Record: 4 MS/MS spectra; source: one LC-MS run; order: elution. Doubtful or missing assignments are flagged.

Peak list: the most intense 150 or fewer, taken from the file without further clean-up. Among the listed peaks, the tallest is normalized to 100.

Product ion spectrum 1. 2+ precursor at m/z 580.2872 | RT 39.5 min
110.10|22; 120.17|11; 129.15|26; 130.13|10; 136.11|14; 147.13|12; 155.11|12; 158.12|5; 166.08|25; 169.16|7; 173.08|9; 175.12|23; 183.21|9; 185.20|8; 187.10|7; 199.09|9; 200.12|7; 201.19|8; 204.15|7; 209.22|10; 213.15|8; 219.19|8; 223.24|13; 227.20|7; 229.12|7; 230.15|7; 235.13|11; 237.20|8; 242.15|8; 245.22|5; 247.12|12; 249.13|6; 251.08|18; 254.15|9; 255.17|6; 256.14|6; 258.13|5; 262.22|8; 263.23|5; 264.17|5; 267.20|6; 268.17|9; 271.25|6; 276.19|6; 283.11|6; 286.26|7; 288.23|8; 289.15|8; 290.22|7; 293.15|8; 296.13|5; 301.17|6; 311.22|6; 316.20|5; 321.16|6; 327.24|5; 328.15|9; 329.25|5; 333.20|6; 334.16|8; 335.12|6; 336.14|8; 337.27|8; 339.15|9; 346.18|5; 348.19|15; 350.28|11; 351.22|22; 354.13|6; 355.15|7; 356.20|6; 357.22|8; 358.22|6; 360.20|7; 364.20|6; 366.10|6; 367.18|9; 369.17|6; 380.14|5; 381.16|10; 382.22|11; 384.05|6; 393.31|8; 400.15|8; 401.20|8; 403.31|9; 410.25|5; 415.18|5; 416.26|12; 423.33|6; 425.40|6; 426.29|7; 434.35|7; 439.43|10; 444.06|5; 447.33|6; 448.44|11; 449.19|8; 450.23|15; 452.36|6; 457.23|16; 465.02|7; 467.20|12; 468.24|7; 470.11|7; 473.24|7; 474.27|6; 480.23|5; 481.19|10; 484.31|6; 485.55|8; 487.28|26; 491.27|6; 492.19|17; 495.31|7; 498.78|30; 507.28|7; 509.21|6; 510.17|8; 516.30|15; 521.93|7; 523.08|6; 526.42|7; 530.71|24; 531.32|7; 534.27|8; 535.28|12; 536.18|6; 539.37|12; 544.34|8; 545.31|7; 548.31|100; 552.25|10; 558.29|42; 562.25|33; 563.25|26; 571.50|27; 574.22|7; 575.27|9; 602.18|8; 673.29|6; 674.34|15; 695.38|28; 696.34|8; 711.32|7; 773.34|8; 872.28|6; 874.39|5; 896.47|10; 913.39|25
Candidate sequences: {"VM(+15.99)W(+31.99)HAAQIR": 0.90}
Precursor error: -0.5 ppm; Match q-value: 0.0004
Interpreted peaks: y1 175.12, y2 288.23, y3 416.26, y4 487.28, y5 558.29, y6 695.38, y6^2+ 348.19, y7 913.39, y7^2+ 457.23, y8^2+ 530.71, b2 247.12, b4 602.18, b5 673.29, b7 872.28, y1-17 158.12, b2-18 229.12, a2 219.19, p-18^2+ 571.50, imm. H 110.10, y6 isotope 696.34

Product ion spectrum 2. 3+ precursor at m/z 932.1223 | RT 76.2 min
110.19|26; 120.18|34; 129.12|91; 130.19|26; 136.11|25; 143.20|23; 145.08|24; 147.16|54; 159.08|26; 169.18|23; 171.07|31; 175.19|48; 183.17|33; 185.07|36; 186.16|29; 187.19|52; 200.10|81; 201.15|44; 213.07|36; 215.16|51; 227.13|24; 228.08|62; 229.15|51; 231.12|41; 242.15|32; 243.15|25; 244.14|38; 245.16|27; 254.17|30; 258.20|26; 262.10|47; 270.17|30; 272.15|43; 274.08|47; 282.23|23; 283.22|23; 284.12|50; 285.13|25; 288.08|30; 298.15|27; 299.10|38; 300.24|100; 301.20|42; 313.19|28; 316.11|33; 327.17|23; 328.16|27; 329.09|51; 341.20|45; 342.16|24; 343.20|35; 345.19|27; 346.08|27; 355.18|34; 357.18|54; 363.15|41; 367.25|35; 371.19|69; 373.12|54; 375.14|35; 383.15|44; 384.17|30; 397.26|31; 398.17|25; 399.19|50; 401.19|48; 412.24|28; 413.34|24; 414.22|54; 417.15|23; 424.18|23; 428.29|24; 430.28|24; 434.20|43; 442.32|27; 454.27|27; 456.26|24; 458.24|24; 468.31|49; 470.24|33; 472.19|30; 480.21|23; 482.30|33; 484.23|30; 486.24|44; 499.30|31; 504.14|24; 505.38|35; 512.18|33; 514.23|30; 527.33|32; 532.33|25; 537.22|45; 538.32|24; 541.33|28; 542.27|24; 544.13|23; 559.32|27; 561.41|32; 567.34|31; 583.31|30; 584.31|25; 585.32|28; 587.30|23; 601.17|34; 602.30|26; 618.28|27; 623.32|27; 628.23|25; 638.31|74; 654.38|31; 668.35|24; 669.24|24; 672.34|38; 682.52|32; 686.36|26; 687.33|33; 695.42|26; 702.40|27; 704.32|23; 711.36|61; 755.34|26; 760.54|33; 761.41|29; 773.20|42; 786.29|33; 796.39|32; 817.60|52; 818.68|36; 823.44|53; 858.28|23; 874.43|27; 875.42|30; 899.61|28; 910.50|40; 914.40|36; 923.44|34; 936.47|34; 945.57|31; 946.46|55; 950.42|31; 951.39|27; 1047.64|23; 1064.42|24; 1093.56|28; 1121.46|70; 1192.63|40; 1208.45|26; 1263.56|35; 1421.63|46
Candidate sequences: {"SGETEDATIADLAVGTAAGQIK(+57.02)TGSMSR": 0.75}
Interpreted peaks: y1 175.19, y2 262.10, y4 480.21, y5 537.22, y6 638.31, y7 823.44, y7^2+ 412.24, y8 936.47, y9 1064.42, y10 1121.46, y11 1192.63, y12 1263.56, y14 1421.63, y14^2+ 711.36, y16^2+ 796.39, y18^2+ 910.50, y19^2+ 946.46, b2 145.08, b3 274.08, b4 375.14, b5 504.14, b14^2+ 687.33

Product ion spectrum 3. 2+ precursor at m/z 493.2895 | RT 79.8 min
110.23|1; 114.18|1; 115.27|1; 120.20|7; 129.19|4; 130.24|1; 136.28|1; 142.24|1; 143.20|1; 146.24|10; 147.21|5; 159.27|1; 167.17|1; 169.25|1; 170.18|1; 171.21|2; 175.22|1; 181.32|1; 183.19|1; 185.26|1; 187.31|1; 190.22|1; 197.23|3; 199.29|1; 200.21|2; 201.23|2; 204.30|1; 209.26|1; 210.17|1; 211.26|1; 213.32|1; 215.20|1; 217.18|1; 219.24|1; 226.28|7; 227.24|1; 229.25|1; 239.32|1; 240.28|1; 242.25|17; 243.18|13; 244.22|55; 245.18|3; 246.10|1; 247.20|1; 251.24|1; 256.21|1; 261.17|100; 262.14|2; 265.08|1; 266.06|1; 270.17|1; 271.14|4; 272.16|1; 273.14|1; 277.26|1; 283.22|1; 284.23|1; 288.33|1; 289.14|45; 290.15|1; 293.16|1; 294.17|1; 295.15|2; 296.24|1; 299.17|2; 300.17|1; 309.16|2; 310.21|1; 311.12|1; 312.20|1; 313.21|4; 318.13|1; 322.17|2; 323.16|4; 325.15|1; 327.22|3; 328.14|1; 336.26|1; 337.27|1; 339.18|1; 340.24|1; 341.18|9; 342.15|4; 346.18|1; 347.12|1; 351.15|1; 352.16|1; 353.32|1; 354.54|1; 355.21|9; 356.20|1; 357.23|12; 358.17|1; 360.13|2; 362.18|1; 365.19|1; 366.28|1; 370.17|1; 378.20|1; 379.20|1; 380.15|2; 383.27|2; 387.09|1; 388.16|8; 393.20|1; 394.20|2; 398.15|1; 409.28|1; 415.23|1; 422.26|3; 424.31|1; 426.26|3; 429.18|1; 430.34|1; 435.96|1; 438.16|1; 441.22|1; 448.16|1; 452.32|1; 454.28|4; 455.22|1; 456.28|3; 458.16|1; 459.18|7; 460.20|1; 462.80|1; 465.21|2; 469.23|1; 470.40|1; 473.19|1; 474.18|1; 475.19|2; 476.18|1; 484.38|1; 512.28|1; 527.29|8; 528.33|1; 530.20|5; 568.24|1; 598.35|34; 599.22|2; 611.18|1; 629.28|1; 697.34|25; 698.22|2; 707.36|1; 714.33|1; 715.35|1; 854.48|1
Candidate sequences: {"(+26.02)-DFVAAVLPK": 0.75}
Interpreted peaks: y2 244.22, y3 357.23, y4 456.28, y5 527.29, y6 598.35, y7 697.34, b2 289.14, b3 388.16, b4 459.18, b5 530.20, b2-18 271.14, a2 261.17, a3 360.13, imm. F 120.20, y3 isotope 358.17, b4 isotope 460.20, y5 isotope 528.33, y6 isotope 599.22, y7 isotope 698.22

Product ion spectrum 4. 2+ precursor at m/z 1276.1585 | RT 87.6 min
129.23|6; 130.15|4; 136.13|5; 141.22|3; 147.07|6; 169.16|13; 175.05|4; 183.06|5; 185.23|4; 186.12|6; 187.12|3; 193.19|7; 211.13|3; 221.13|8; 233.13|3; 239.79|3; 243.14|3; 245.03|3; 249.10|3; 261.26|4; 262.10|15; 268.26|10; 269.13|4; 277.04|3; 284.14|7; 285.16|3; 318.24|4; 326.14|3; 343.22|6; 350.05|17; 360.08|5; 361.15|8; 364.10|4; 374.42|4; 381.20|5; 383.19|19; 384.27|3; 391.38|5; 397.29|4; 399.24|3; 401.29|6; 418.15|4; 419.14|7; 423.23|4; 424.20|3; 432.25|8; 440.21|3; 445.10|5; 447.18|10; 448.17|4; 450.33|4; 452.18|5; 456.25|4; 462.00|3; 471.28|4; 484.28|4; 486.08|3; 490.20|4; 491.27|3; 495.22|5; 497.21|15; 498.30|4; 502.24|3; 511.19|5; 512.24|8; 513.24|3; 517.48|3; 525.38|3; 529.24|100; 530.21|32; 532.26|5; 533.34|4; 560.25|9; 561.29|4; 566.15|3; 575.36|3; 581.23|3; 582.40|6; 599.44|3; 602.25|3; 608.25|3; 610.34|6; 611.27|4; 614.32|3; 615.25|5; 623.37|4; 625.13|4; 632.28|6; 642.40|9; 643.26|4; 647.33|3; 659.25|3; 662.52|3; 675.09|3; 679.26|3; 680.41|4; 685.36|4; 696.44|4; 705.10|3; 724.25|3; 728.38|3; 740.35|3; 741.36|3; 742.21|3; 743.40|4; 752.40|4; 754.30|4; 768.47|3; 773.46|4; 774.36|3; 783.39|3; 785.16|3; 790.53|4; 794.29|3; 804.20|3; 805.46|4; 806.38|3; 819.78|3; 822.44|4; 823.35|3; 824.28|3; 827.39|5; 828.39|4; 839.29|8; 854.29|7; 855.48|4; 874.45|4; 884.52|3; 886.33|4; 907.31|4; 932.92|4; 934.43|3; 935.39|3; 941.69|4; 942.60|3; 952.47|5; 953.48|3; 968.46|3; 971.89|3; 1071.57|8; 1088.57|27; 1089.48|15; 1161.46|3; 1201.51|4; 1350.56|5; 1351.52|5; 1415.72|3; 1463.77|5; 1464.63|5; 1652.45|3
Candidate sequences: {"GYEFINDIK(+57.02)GGVIPGEYIPAVDK": 0.70}
Interpreted peaks: y1 147.07, y2 262.10, y3 361.15, y4 432.25, y5 529.24, y6 642.40, y7 805.46, y10 1088.57, b2 221.13, b3 350.05, b4 497.21, b5 610.34, b6 724.25, b7 839.29, b8 952.47, b12 1350.56, b13 1463.77, y3-18 343.22, y5-17 512.24, b8-17 935.39, imm. Y 136.13, b4 isotope 498.30, y5-17 isotope 513.24, y5 isotope 530.21, y6 isotope 643.26, b8 isotope 953.48, y10 isotope 1089.48, b12 isotope 1351.52, b13 isotope 1464.63

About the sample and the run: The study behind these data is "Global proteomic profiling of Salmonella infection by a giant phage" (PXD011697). Source species: Salmonella phage SPN3US. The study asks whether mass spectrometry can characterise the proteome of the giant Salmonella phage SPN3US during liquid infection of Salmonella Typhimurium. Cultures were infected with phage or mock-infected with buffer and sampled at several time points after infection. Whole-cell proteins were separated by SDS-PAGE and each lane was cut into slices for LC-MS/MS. The sample: material: cells; medium: M9CA medium with glucose. The digesting enzyme was trypsin. The mass spectrometer was Orbitrap Fusion Lumos. Fragment masses are of low resolution, good to about 0.5 m/z.